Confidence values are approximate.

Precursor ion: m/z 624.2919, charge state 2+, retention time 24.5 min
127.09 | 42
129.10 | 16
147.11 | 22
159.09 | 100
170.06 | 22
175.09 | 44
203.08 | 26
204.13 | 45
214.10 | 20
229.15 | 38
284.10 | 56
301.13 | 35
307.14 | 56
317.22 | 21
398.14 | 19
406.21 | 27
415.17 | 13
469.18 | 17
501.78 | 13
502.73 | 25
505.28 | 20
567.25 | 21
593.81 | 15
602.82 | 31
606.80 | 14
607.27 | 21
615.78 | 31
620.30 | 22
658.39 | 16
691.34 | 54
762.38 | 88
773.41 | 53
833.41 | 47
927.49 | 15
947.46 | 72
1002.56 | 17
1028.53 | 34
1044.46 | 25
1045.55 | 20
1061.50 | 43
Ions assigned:
y1 +K 147.11
y2 +C(+57.02) 307.14
y3 +V 406.21
y4 +V 505.28
y5 +D 620.30
y6 +A 691.34
y7 +A 762.38
y8 +A 833.41
y9 +N 947.46
y10 +N 1061.50
b2 +WN 301.13
b3 +N 415.17
y1-H2O 129.10
y10-NH3 1044.46
b2-NH3 284.10
b3-NH3 398.14
b4-NH3 469.18
parent-NH3^2 615.78
W immonium 159.09
Putative peptide: WNNAAADVVC(+57.02)K
Confidence: near certain, 99%
Elemental formula: C53H82N16O17S
Precursor error: -5.8 ppm
Explained intensity: 58%
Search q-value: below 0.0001
Source protein: Scavenger receptor cysteine-rich type 1 protein M160 (CD163L1, Q9NR16)
Residues: 291-301
Protein's organism: Homo sapiens
Order not shown by the fragments: none

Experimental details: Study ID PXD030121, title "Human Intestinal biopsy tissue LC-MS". Sample organism: Homo sapiens. The sample: material: colon biopsy tissue; clinical group: severe ulcerative colitis; treatment: none (no infliximab history). Digestion protease: trypsin. Instrument and fragmentation method: Orbitrap Exploris 480, HCD.